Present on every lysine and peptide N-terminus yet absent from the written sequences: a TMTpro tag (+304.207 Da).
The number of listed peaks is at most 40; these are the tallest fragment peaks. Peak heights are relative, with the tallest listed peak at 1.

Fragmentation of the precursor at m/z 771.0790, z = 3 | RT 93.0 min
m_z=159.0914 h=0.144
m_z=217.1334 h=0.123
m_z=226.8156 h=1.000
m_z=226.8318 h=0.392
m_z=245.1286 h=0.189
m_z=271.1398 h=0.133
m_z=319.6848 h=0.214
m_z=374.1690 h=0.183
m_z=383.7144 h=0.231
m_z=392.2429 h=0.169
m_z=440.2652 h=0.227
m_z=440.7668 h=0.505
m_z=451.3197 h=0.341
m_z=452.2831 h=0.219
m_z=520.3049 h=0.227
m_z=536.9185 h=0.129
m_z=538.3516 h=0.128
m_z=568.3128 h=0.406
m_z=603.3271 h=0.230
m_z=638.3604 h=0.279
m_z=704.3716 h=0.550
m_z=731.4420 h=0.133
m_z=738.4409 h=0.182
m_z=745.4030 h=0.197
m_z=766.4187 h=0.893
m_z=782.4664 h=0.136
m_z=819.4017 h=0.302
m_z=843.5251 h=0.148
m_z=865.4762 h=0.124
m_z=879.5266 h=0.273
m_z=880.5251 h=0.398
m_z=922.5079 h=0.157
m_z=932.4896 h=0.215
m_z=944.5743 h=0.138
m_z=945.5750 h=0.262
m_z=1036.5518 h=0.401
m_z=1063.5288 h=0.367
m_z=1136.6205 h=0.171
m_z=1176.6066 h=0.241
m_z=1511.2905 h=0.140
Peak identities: b3 766.42, y6 704.37, b6 1036.55, y9 1063.53, y7 819.40, b2 638.36, y10 1176.61, y5 603.33, b1 452.28, y8 932.49, y4-NH3 2+ 245.13, b5 922.51, immonium W 159.09, internal-VGN 271.14
Sequence: FWQVGNVLMLDTPTMVR
Posterior probability: 99%
Other contenders: nothing close
Mods: only the fixed ones
Elemental formula: C99[13C]7H168N24[15N]2O27S2
Calculated monoisotopic mass: 2310.2189 Da
Precursor mass error: -1.6 ppm
Share of listed intensity explained: 40%
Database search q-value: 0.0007
Species: Bdellovibrio bacteriovorus
Neutral mass: 2310.215 Da
Residues whose order the peaks leave open: V4-G5, P13-R17
Probably mixed in: TNPLLTPFELPPFSK/3 at m/z 770.45, with y1 451.32, b2 520.30, y2 538.35, y4 782.47, b5 843.53, y5 879.53, b6 944.57

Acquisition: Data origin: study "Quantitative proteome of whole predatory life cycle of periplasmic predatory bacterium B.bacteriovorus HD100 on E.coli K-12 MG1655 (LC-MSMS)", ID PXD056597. Taxon: Bdellovibrio bacteriovorus HD100. Sample conditions: strain: HD100 and K-12 MG1655; material: cell pellet; genotype: wild type; medium: Ca/HEPES buffer. Protein cleavage by trypsin. Spectra were acquired on Orbitrap Fusion Lumos.